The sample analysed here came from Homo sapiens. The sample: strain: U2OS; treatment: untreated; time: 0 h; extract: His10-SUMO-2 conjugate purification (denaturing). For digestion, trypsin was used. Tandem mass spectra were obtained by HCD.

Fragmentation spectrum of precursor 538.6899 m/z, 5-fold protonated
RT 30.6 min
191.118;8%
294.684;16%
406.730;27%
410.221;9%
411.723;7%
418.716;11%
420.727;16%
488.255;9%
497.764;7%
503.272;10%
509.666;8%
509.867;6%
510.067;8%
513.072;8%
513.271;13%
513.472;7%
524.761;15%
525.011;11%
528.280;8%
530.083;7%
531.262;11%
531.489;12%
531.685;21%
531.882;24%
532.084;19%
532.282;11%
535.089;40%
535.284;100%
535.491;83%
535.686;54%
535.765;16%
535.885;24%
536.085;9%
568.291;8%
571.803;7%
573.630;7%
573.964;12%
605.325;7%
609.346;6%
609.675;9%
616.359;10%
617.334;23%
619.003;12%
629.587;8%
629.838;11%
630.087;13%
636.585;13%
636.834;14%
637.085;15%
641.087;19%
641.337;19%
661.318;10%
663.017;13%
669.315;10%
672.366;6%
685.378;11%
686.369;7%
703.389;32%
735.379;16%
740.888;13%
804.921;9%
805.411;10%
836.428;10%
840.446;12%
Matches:
1) AFRQLSHLQQHTRIHTGDRPYK: 90%
Mods: none; Error: +0.8 ppm; Explained intensity: 36%; Bond coverage: 10 of 21; Organism: Homo sapiens; Order not fixed by the main ion series: A1-Q4, L8-Q9, T12-R13, I14-H15, G17-K22
Fragment matches: b13+++ 535.28; parent-H2O^5 535.09; b6+ 703.39; y15+++ 617.33; b7++ 420.73; y6+ 735.38; y16+++ 663.02; y12++ 740.89; b7+ 840.45; y7++ 418.72; b6-H2O+ 685.38; b4+ 503.27; b5+ 616.36; y7+ 836.43; y13++ 804.92; a2+ 191.12; b7-H2O++ 411.72; b6-NH3+ 686.37; b10++ 605.33; y11++ 672.37